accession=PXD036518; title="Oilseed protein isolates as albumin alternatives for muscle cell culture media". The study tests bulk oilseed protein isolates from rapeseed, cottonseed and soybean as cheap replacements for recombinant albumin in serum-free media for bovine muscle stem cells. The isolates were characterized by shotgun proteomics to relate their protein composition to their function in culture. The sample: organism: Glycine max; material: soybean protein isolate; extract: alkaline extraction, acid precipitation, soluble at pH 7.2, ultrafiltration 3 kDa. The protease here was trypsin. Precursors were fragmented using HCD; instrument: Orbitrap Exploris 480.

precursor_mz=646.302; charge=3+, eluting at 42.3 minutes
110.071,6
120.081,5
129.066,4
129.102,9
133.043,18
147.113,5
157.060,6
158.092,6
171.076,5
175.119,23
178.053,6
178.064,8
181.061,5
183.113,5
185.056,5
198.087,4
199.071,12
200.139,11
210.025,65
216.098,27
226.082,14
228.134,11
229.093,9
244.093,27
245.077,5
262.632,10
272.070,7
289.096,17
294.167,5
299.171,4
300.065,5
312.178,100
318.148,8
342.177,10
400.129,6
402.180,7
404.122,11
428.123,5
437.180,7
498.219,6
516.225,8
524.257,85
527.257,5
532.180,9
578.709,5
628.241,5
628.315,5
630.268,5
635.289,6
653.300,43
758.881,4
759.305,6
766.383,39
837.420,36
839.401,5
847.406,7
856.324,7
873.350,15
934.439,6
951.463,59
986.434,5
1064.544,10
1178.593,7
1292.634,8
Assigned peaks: 175.119 [y1]; 312.178 [y2]; 524.257 [y4]; 262.632 [y4(2+)]; 653.300 [y5]; 766.383 [y6]; 837.420 [y7]; 951.463 [y8]; 1064.544 [y9]; 1178.593 [y10]; 1292.634 [y11]; 847.406 [y14(2+)]; 244.093 [b2]; 404.122 [b3]; 532.180 [b4]; 759.305 [b6]; 873.350 [b7]; 986.434 [b8]; 158.092 [y1-NH3]; 294.167 [y2-H2O]; 635.289 [y5-H2O]; 318.148 [y5-H2O(2+)]; 934.439 [y8-NH3]; 758.881 [y13-NH3(2+)]; 226.082 [b2-H2O]; 628.241 [b5-NH3]; 856.324 [b7-NH3]; 216.098 [a2]; 200.139 [int(LN-CO)]; 228.134 [int(LN)]; 229.093 [int(NN)]; 289.096 [int(C(+57.02)Q)]; 299.171 [int(LNA)]; 342.177 [int(LNN)]; 402.180 [int(C(+57.02)QL)]; 516.225 [int(C(+57.02)QLN)]; 110.071 [imm. H]; 133.043 [imm. C(cam)]
Peptide: NEC(+57.02)QLNNLNALEPDHR (99%)
Modified residues: carbamidomethylation on C3; Chemical formula: C78H125N27O29S; Cleavages seen: 13 of 15; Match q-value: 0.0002; Observed mass: 1935.884 Da; Specificity: one end was not made by the enzyme; Order not fixed by the main ion series: N1-E2, P13-D14